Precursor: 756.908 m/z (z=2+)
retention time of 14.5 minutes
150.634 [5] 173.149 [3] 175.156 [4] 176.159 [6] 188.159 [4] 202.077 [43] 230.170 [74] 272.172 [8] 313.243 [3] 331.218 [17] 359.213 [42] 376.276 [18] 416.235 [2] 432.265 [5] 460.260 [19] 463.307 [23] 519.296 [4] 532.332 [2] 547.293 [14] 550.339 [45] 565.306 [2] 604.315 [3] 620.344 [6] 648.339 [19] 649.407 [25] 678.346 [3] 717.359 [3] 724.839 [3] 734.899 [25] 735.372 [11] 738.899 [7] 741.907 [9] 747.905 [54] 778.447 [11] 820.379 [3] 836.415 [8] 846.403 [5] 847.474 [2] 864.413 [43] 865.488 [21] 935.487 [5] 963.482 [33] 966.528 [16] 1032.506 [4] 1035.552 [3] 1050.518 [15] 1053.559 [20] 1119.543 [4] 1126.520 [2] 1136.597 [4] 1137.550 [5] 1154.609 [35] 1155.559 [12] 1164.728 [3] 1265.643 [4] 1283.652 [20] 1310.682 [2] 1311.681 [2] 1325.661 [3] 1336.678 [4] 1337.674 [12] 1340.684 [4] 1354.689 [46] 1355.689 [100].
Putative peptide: [+229.1629]-ETSTSEVSSK[+229.1629] (99%)
Modified residues: a TMT 6/10/11-plex tag on the N-terminus and a TMT 6/10/11-plex tag on K10; Chemical formula: C57[13C]8H111N13[15N]2O25; Matched intensity: 64%; Backbone bonds with an ion: 9 of 9; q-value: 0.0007; Residues the ladder does not order: none
Explained peaks:
m/z 230.170: intact tag
m/z 747.905: precursor-H2O²⁺
m/z 550.339: y(3)
m/z 864.413: b(6)
m/z 359.213: b(1)
m/z 1154.609: y(9)
m/z 963.482: b(7)
m/z 649.407: y(4)
m/z 463.307: y(2)
m/z 865.488: y(6)
m/z 1053.559: y(8)
m/z 460.260: b(2)
m/z 648.339: b(4)
m/z 376.276: y(1)
m/z 331.218: a(1)
m/z 966.528: y(7)
m/z 1050.518: b(8)
m/z 547.293: b(3)
m/z 778.447: y(5)
m/z 735.372: b(5)
m/z 836.415: a(6)
m/z 620.344: a(4)
m/z 432.265: a(2)
m/z 846.403: b(6)-H2O
m/z 1137.550: b(9)
m/z 935.487: a(7)
m/z 1032.506: b(8)-H2O
m/z 519.296: a(3)
m/z 1136.597: y(9)-H2O
m/z 1119.543: b(9)-H2O
m/z 1035.552: y(8)-H2O
m/z 717.359: b(5)-H2O
m/z 847.474: y(6)-H2O
m/z 532.332: y(3)-H2O

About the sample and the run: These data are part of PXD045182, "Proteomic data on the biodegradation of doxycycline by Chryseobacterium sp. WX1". The sample derives from Chryseobacterium sp. P567. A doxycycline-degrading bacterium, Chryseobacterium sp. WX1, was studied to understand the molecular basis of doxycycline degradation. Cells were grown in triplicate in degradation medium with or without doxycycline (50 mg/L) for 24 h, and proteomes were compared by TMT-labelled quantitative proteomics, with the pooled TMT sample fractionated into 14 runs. The sample: strain: WX1; material: cells; time: 24 h; medium: doxycycline degradation medium. The digestion used trypsin. Peptides were fragmented with HCD and the spectra were recorded on Orbitrap Exploris 480.